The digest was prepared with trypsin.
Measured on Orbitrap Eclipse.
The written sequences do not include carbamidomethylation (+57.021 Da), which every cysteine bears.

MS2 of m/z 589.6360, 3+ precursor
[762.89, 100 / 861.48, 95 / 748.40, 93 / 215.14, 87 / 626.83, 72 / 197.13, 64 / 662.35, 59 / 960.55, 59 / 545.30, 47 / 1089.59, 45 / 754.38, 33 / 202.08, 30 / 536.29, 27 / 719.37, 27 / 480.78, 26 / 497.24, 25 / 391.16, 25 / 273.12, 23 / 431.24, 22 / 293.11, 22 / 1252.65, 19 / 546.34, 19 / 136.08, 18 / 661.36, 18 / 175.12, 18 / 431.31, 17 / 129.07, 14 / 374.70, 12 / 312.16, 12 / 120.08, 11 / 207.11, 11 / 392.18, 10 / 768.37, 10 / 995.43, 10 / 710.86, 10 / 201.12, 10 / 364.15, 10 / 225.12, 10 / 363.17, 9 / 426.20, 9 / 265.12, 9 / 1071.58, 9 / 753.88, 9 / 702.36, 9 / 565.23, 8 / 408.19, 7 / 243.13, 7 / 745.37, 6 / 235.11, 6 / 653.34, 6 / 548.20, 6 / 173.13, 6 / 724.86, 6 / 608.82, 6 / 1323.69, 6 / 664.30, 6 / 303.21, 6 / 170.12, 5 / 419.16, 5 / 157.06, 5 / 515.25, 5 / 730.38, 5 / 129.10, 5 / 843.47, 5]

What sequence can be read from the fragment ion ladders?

The precursor is at m/z 589.6360, its charge is 3+, and its neutral mass is 1765.886 Da.

Beginning at water plus a proton (19.018), read the y ions from the C-terminus:
y1 175.12: +156.10 = R
y2 303.21: +128.09 = K
y3 431.31: +128.10 = K
y4 546.34: +115.03 = D
y5 661.36: +115.02 = D
y6 748.40: +87.04 = S
y7 861.48: +113.08 = L/I
y8 960.55: +99.07 = V
y9 1089.59: +129.04 = E
y10 1252.65: +163.06 = Y
y11 1323.69: +71.04 = A
Last y ion to whole peptide (MH+): 443.20 = unidentified residues

The steps fix [443.20 Da]AYEVLSDDKKR, where a mass stands for residues that they leave open. L stands for leucine or isoleucine, which have the same mass.

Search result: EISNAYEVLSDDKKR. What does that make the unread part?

EISN accounts for the 443.20 gap (calc. 443.202).
Whole peptide: calculated 1765.885 Da, measured 1765.886.

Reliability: 99%
Peak labels:
imm. Y: 136.08
int. IS-CO: 173.13
y1: 175.12
int. IS: 201.12
int. SN: 202.08
int. AY-CO: 207.11
a2: 215.14
b2-H2O: 225.12
int. AY: 235.11
b2: 243.13
int. YE-CO: 265.12
int. SNA: 273.12
int. YE: 293.11
y2: 303.21
b3-H2O: 312.16
int. AYE: 364.15
y6^2: 374.70
int. YEV: 392.18
b4-H2O: 426.20
y7^2: 431.24
y3: 431.31
y8^2: 480.78
b5-H2O: 497.24
y9-H2O^2: 536.29
y9^2: 545.30
y4: 546.34
y10^2: 626.83
y11-H2O^2: 653.34
y5: 661.36
y11^2: 662.35
y12-NH3^2: 710.86
y12^2: 719.37
y6-H2O: 730.38
y6: 748.40
y13-H2O^2: 753.88
y13-NH3^2: 754.38
y13^2: 762.89
y7-H2O: 843.47
y7: 861.48
y8: 960.55
y9-H2O: 1071.58
y9: 1089.59
y10: 1252.65
y11: 1323.69